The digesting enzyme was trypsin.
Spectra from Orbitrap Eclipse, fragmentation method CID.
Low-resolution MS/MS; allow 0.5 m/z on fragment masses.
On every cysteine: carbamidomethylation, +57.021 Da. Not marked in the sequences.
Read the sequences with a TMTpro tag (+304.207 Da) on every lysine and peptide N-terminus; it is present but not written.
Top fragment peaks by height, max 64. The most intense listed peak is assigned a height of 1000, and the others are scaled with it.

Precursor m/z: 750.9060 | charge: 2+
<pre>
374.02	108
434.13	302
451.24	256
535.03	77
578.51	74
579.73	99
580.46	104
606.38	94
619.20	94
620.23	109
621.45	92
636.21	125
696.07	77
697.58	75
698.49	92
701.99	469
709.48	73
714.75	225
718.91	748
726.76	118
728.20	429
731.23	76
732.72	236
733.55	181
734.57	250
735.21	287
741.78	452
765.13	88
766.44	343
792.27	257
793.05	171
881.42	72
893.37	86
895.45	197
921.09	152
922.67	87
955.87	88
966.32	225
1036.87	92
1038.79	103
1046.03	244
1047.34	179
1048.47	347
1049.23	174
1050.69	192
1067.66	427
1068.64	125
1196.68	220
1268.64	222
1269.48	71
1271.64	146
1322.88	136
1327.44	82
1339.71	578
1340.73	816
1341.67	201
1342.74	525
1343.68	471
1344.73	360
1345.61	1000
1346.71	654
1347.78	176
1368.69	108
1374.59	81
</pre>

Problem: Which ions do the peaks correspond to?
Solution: 451.24 -> y1 +K | 580.46 -> y2 +E | 709.48 -> y3 +E | 766.44 -> y4 +G | 895.45 -> y5 +E | 966.32 -> y6 +A | 1067.66 -> y7 +T | 434.13 -> b1 +E | 535.03 -> b2 +T | 606.38 -> b3 +A | 735.21 -> b4 +E | 792.27 -> b5 +G | 741.78 -> parent-H2O(2+) | 1068.64 -> y7 M+1

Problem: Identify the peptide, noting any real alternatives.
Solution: ETAEGEEK (confidence 0.99)

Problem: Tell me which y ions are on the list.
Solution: y1, y2, y3, y4, y5, y6 and y7.

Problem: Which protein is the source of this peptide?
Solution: Caldesmon 1 (Cald1, E9QA15), residues 145 to 152.

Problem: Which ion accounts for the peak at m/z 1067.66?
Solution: The identity of the m/z 1067.66 peak is y7: the last 7 residues (TAEGEEK), charge 1+.